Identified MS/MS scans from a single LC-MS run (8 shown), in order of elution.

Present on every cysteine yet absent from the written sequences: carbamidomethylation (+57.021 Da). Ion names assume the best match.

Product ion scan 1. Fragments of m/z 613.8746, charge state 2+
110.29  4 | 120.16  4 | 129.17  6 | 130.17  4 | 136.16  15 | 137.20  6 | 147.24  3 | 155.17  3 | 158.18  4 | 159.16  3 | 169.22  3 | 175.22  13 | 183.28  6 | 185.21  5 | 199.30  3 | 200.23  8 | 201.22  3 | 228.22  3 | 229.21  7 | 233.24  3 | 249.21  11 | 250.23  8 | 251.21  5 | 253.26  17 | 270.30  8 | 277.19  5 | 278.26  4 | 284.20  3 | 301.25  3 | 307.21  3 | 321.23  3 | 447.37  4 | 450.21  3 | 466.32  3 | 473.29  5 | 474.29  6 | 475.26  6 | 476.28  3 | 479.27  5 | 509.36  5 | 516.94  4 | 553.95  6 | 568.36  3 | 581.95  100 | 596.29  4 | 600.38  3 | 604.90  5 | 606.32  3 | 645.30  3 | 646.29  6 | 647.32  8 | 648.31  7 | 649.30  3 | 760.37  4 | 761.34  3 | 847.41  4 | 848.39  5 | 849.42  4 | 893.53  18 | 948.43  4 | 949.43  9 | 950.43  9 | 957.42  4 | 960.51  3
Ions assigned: 893.53 -> b(8)-NH3, 253.26 -> b(2)-NH3, 175.22 -> y(1), 270.30 -> b(2), 229.21 -> y(2)-NH3, 957.42 -> y(9), 158.18 -> y(1)-NH3, 228.22 -> y(2)-H2O, 600.38 -> y(6)
Peptide: IRPM(ox)IAVLAAR (good)
PTMs: oxidation on M4
Backbone bonds with an ion: 3 of 10
Measured neutral mass: 1225.735 Da

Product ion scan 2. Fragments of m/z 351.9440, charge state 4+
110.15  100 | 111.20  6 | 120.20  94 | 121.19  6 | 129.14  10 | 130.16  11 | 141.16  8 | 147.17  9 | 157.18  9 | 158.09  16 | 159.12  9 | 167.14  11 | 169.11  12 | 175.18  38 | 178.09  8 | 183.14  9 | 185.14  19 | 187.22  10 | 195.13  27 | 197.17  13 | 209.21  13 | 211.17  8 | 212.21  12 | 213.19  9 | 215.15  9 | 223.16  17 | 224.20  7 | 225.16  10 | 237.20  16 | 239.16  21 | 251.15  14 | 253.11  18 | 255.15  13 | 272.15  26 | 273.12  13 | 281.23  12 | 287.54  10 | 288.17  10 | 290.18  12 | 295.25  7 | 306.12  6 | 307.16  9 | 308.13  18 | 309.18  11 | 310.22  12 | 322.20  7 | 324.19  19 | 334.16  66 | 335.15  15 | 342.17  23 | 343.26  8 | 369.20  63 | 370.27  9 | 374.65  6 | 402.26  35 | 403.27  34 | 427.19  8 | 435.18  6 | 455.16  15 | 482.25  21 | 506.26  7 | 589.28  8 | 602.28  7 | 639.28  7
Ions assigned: 110.15 -> immonium H, 120.20 -> immonium F, 369.20 -> y(3), 175.18 -> y(1), 402.26 -> y(7)++, 272.15 -> y(2), 342.17 -> b(3), 482.25 -> y(4), 158.09 -> y(1)-NH3, 455.16 -> b(4), 255.15 -> y(2)-NH3, 370.27 -> y(3) isotope, 427.19 -> a(4)
Peptide: FGHLFPSHLPPR (firm)
PTMs: none
Backbone bonds with an ion: 7 of 11
Measured neutral mass: 1403.747 Da

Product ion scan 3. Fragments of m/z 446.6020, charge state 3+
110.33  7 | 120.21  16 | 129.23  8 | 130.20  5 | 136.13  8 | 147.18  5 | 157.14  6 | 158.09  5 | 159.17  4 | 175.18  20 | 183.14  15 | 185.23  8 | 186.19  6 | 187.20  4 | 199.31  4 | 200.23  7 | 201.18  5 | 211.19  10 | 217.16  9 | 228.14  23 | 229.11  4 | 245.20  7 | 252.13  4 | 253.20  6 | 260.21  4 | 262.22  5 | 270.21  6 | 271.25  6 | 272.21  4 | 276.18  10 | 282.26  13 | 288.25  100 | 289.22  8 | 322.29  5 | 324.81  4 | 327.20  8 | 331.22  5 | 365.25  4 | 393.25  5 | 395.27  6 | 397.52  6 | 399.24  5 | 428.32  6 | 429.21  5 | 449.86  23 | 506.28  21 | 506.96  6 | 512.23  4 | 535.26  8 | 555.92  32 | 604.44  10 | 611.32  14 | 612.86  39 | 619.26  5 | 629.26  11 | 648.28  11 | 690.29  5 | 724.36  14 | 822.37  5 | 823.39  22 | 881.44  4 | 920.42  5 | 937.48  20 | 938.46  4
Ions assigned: 288.25 -> y(2), 612.86 -> y(10)++, 555.92 -> y(9)++, 449.86 -> y(7)++, 228.14 -> b(2), 506.28 -> y(8)++, 175.18 -> y(1), 611.32 -> y(5)-H2O, 629.26 -> y(5), 211.19 -> b(2)-NH3, 327.20 -> b(3), 200.23 -> a(2), 270.21 -> y(2)-H2O, 157.14 -> y(1)-H2O, 393.25 -> y(6)++, 881.44 -> y(7)-NH3
Peptide: LNVLLRPEDLR (firm)
PTMs: none
Backbone bonds with an ion: 8 of 10
Measured neutral mass: 1336.784 Da

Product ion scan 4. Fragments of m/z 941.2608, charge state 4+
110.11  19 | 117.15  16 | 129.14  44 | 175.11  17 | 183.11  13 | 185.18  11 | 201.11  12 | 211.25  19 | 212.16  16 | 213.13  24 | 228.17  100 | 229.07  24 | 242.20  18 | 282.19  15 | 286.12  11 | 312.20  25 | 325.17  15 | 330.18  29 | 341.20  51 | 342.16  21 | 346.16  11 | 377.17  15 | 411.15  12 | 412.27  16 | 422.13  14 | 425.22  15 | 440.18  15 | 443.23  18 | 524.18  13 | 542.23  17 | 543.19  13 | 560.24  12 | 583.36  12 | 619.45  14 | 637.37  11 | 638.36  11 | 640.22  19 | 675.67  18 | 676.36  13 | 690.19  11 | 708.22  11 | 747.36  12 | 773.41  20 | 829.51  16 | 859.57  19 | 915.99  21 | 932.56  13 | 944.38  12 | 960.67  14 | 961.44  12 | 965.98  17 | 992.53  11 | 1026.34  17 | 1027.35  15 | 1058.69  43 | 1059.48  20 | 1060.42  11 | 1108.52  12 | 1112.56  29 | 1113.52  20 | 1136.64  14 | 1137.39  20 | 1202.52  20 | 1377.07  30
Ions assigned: 228.17 -> b(2), 341.20 -> b(3), 1058.69 -> y(19)++, 1377.07 -> y(26)++, 915.99 -> y(17)++, 773.41 -> y(14)++, 1137.39 -> y(11), 110.11 -> immonium H, 859.57 -> y(16)++, 175.11 -> y(1), 440.18 -> b(4), 1136.64 -> y(21)++, 1108.52 -> y(31)+++ or y(20)++, 708.22 -> y(7), 346.16 -> y(4), 637.37 -> y(6)
Peptide: VQLVETVIKPALAQGVWVIGDRHDLSTQAYQGGGR (firm)
PTMs: none
Backbone bonds with an ion: 14 of 34
Measured neutral mass: 3761.014 Da

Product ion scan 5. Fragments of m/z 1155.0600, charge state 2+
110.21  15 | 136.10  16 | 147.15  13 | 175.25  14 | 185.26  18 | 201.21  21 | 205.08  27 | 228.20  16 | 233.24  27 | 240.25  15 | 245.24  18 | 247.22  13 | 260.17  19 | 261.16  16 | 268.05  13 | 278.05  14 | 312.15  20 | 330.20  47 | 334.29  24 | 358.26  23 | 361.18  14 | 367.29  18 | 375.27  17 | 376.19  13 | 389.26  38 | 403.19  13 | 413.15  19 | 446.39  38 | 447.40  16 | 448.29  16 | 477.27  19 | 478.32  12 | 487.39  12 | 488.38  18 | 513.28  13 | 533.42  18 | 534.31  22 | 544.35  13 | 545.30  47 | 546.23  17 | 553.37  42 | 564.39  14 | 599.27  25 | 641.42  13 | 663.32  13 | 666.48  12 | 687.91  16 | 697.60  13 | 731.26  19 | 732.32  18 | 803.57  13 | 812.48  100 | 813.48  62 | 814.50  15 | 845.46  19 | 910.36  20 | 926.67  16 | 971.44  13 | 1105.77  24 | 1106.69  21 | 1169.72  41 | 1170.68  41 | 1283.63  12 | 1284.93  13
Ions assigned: 812.48 -> y(8), 813.48 -> y(8) isotope, 545.30 -> y(5), 330.20 -> b(3), 1169.72 -> y(11), 446.39 -> y(4), 358.26 -> y(3)-NH3, 534.31 -> b(5), 312.15 -> b(3)-H2O, 260.17 -> y(2), 477.27 -> b(4), 845.46 -> b(8)-H2O, 375.27 -> y(3), 546.23 -> y(5) isotope, 136.10 -> immonium Y, 147.15 -> y(1), 663.32 -> b(6), 641.42 -> y(6)-NH3, 1283.63 -> y(12)
Peptide: DDVM(ox)GESLYNPM(ox)LPGIVADLK (firm)
PTMs: oxidation on M4 and oxidation on M12
Backbone bonds with an ion: 12 of 20
Measured neutral mass: 2308.105 Da

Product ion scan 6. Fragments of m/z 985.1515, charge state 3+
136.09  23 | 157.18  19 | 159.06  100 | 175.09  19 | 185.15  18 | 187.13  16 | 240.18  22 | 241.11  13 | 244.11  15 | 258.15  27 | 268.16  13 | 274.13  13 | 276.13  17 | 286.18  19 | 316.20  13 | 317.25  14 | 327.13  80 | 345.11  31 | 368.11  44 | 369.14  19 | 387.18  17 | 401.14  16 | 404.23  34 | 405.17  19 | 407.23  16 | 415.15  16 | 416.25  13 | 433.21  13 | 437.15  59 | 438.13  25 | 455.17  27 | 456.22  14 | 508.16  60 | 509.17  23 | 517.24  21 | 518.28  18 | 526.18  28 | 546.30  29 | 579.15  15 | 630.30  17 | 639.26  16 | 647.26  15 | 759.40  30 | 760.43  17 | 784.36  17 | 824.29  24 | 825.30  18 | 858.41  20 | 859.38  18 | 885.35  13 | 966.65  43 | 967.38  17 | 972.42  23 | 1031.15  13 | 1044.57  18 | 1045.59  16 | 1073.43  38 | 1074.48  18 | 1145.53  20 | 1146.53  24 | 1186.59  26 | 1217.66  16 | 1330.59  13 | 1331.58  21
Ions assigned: 327.13 -> b(3)-H2O, 966.65 -> y(18)++, 1073.43 -> y(10), 345.11 -> b(3), 546.30 -> y(5), 1186.59 -> y(11), 972.42 -> y(9), 136.09 -> immonium Y, 175.09 -> y(1), 1074.48 -> y(10) isotope, 784.36 -> y(7), 630.30 -> y(6)-NH3, 647.26 -> y(6), 244.11 -> y(2)-H2O, 1031.15 -> y(19)++, 885.35 -> y(8)
Peptide: ASWVGDYNEPSTFLSLLTSTHTGNISR (firm)
PTMs: none
Backbone bonds with an ion: 11 of 26
Measured neutral mass: 2952.433 Da

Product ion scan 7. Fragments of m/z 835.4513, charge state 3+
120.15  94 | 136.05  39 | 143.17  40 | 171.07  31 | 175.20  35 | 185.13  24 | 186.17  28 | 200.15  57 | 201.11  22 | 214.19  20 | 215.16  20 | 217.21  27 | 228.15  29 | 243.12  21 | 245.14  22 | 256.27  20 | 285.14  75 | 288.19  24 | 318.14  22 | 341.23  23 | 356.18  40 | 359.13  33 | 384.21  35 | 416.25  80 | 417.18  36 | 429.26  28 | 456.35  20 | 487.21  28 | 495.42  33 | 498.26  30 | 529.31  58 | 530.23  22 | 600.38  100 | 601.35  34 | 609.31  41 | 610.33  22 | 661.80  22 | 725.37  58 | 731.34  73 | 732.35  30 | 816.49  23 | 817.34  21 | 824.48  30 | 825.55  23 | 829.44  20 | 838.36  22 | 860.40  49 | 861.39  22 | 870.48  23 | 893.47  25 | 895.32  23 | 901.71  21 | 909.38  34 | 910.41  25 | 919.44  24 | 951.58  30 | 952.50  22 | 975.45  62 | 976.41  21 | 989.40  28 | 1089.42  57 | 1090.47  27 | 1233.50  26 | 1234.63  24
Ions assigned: 725.37 -> y(7), 609.31 -> b(5)-H2O, 175.20 -> y(1), 824.48 -> y(8), 498.26 -> y(4), 919.44 -> b(16)++, 288.19 -> y(2), 661.80 -> b(11)++, 318.14 -> b(2), 829.44 -> precursor-H2O+++
Peptide: MWVLPHGVICEMVQVGGLPILR (firm)
PTMs: only the fixed ones
Backbone bonds with an ion: 8 of 21
Measured neutral mass: 2503.332 Da

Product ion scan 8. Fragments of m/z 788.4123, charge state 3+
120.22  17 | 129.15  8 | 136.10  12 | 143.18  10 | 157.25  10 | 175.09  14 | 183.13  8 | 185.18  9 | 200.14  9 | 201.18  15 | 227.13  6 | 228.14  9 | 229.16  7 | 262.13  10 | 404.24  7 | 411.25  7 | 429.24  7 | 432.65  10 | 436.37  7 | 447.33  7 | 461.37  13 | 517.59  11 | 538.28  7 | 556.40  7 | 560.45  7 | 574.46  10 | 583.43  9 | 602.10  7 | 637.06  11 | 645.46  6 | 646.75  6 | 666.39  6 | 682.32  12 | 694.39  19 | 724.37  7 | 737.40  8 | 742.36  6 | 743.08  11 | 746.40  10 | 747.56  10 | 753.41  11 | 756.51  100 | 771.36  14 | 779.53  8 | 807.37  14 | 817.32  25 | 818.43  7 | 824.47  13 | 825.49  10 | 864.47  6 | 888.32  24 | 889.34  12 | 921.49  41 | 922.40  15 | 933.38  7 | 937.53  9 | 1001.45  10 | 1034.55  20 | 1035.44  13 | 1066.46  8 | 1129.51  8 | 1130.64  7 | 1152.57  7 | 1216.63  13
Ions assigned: 921.49 -> b(10), 817.32 -> y(6), 888.32 -> y(7), 1034.55 -> b(11), 694.39 -> b(7), 120.22 -> immonium F, 922.40 -> b(10) isotope, 175.09 -> y(1), 807.37 -> b(8), 461.37 -> b(10)++, 1216.63 -> y(11) or b(13)-H2O, 1035.44 -> b(11) isotope, 889.34 -> y(7) isotope, 682.32 -> b(15)++, 136.10 -> immonium Y, 517.59 -> b(11)++, 746.40 -> y(5), 1001.45 -> y(8), 574.46 -> b(12)++, 432.65 -> b(9)++, 1129.51 -> y(10), 818.43 -> y(6) isotope, 436.37 -> y(3), 538.28 -> b(5), 1130.64 -> y(10) isotope, 404.24 -> b(8)++, 666.39 -> a(7), 864.47 -> b(9)
Peptide: HLADTGVLGGIISGAIAAYM(ox)FNR (firm)
PTMs: oxidation on M20
Backbone bonds with an ion: 14 of 22
Measured neutral mass: 2362.215 Da

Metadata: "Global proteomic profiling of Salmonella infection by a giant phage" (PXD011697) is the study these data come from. The sample originates from Salmonella phage SPN3US. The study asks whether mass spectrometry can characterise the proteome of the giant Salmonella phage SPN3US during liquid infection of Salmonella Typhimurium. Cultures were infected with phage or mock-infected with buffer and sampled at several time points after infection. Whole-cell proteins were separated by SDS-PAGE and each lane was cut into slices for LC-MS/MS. Conditions of this sample: material: cells; medium: M9CA medium with glucose. The digestion used trypsin. The experiment used Orbitrap Fusion Lumos as its mass spectrometer. Fragments were measured at unit resolution, so match them within 0.5 m/z.